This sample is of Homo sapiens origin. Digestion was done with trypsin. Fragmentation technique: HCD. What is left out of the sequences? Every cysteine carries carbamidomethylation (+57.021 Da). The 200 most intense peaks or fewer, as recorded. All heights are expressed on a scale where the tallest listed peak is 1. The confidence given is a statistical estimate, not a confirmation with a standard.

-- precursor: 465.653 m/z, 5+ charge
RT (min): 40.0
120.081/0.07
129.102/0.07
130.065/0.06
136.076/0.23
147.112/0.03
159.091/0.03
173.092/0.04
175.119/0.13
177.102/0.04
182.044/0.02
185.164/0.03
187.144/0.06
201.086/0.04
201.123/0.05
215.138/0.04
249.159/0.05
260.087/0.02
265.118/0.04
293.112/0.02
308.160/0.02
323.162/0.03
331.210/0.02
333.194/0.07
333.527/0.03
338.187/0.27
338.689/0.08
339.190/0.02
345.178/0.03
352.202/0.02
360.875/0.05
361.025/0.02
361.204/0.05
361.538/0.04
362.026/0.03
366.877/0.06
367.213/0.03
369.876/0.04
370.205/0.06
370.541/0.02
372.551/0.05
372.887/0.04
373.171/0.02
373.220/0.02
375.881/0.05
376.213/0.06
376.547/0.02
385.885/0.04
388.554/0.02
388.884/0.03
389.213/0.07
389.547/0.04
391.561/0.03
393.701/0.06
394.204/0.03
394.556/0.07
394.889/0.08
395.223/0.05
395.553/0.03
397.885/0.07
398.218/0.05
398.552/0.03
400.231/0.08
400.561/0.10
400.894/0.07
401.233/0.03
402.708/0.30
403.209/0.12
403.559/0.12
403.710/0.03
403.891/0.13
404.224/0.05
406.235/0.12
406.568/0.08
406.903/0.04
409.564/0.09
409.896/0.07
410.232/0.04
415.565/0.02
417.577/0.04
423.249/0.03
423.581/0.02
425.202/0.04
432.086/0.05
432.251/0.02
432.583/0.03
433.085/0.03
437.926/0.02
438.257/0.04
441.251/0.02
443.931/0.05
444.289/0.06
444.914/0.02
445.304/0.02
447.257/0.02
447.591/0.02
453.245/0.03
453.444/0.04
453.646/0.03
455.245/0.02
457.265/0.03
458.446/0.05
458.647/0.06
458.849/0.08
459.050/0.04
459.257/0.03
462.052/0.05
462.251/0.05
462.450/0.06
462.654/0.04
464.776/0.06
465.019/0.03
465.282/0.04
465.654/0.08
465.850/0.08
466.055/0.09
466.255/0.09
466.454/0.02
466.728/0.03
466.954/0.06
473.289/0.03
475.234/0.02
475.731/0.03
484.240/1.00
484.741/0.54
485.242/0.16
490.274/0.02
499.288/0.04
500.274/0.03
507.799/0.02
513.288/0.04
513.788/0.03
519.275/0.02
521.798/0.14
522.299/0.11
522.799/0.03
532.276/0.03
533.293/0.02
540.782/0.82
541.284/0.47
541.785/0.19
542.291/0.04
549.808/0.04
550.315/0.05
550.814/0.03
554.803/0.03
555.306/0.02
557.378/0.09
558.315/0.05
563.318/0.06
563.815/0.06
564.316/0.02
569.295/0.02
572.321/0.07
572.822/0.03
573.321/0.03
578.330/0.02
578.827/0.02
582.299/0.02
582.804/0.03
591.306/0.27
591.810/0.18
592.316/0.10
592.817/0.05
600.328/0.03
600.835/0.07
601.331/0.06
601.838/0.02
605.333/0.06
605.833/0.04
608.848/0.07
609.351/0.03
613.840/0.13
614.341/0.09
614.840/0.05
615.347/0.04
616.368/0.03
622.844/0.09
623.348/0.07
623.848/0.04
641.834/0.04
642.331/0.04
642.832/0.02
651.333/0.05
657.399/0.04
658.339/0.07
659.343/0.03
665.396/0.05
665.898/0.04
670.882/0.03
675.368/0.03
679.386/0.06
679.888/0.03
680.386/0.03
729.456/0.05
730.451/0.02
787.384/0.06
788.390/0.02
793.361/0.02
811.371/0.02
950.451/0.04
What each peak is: 175.119 is y1 +R, 675.368 is y5, 338.187 is y5++, 402.708 is y6++ +E, 484.240 is y7++ +Y, 323.162 is y7+++, 540.782 is y8++ +L, 591.306 is y9++ +T, 641.834 is y10++ +T, 521.798 is b8++, 572.321 is b9++ +T, 622.844 is b10++ +T, 415.565 is b10+++, 679.386 is b11++ +L, 499.288 is y3-H2O, 500.274 is y3-NH3, 658.339 is y5-NH3, 787.384 is y6-NH3, 393.701 is y6-H2O++, 950.451 is y7-NH3, 475.234 is y7-H2O++, 475.731 is y7-NH3++, 582.299 is y9-H2O++, 513.288 is b8-NH3++, 563.318 is b9-H2O++, 613.840 is b10-H2O++, 462.052 is prec-H2O^5, 462.251 is prec-NH3^5, 465.654 is prec^5, 187.144 is int TI-CO, 215.138 is int TI, 265.118 is int YE-CO, 293.112 is int YE, 136.076 is imm. Y, 159.091 is imm. W, 338.689 is y5++ isotope, 339.190 is y5++ 2nd isotope, 394.204 is y6-H2O++ isotope, 403.209 is y6++ isotope, 403.710 is y6++ 2nd isotope, 462.450 is prec-NH3^5 isotope, 462.654 is prec-NH3^5 2nd isotope, 465.850 is prec^5 isotope, 466.055 is prec^5 2nd isotope, 466.255 is prec^5 3rd isotope, 484.741 is y7++ isotope, 485.242 is y7++ 2nd isotope, 513.788 is b8-NH3++ isotope, 522.299 is b8++ isotope, 522.799 is b8++ 2nd isotope, 541.284 is y8++ isotope, 541.785 is y8++ 2nd isotope, 542.291 is y8++ 3rd isotope, 563.815 is b9-H2O++ isotope, 564.316 is b9-H2O++ 2nd isotope, 572.822 is b9++ isotope, 573.321 is b9++ 2nd isotope, 582.804 is y9-H2O++ isotope, 591.810 is y9++ isotope, 592.316 is y9++ 2nd isotope, 592.817 is y9++ 3rd isotope, 614.341 is b10-H2O++ isotope, 614.840 is b10-H2O++ 2nd isotope, 615.347 is b10-H2O++ 3rd isotope, 623.348 is b10++ isotope, 623.848 is b10++ 2nd isotope, 642.331 is y10++ isotope, 642.832 is y10++ 2nd isotope, 659.343 is y5-NH3 isotope, 679.888 is b11++ isotope, 680.386 is b11++ 2nd isotope, 788.390 is y6-NH3 isotope
Rank 1: SRTIRKWNTTLYEGTWRR
Estimated probability: 0.90
Could also be: none
Formula: C103H162N34O28
Protein's organism: Homo sapiens
Neutral mass: 2323.229 Da
Residues the ladder does not order: S1-N8, G14-R17